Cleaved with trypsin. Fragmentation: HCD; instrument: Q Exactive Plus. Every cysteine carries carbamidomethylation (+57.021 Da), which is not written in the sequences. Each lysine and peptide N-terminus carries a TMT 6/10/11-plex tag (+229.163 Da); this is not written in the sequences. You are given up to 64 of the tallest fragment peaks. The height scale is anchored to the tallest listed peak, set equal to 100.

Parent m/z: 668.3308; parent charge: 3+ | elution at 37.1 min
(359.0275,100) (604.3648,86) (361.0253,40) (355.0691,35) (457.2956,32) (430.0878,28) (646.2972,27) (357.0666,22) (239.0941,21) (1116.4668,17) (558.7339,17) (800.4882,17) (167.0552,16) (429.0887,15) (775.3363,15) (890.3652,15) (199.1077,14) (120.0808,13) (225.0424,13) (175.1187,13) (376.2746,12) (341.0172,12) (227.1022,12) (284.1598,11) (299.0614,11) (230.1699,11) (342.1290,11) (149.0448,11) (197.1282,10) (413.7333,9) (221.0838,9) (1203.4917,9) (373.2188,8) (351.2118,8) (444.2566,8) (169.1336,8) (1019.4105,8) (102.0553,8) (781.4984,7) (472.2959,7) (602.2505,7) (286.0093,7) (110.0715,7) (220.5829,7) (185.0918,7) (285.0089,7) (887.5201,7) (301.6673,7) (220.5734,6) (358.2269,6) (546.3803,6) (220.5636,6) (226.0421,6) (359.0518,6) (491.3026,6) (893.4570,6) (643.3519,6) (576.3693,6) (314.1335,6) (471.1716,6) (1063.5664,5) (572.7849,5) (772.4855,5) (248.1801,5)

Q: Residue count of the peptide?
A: Its length is 16 residues.

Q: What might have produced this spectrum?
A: GAVFPVSPEDEPNMER, probability 0.99

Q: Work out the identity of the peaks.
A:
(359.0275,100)[none] (604.3648,86)[b4] (361.0253,40)[none] (355.0691,35)[none] (457.2956,32)[b3] (430.0878,28)[none] (646.2972,27)[y5] (357.0666,22)[none] (239.0941,21)[none] (1116.4668,17)[y9] (558.7339,17)[y9²⁺] (800.4882,17)[b6] (167.0552,16)[none] (429.0887,15)[none] (775.3363,15)[y6] (890.3652,15)[y7] (199.1077,14)[none] (120.0808,13)[Imm-F] (225.0424,13)[none] (175.1187,13)[y1] (376.2746,12)[none] (341.0172,12)[none] (227.1022,12)[none] (284.1598,11)[int(PVS)] (299.0614,11)[none] (230.1699,11)[cleaved tag] (342.1290,11)[int(PED)] (149.0448,11)[none] (197.1282,10)[none] (413.7333,9)[none] (221.0838,9)[none] (1203.4917,9)[y10] (373.2188,8)[none] (351.2118,8)[none] (444.2566,8)[none] (169.1336,8)[none] (1019.4105,8)[y8] (102.0553,8)[Imm-E] (781.4984,7)[none] (472.2959,7)[none] (602.2505,7)[y10²⁺] (286.0093,7)[none] (110.0715,7)[none] (220.5829,7)[none] (185.0918,7)[none] (285.0089,7)[none] (887.5201,7)[b7] (301.6673,7)[none] (220.5734,6)[none] (358.2269,6)[b2] (546.3803,6)[none] (220.5636,6)[none] (226.0421,6)[none] (359.0518,6)[none] (491.3026,6)[none] (893.4570,6)[none] (643.3519,6)[none] (576.3693,6)[a4] (314.1335,6)[int(SPE)] (471.1716,6)[int(PEDE)] (1063.5664,5)[none] (572.7849,5)[none] (772.4855,5)[a6] (248.1801,5)[none]
Looks chimeric with: ELPVLM[+15.9949]GDEEAQAPTR, 3+, precursor 667.68. Ions: y3 373.22, y4 444.26, b2 472.30, y6 643.35, b5 781.50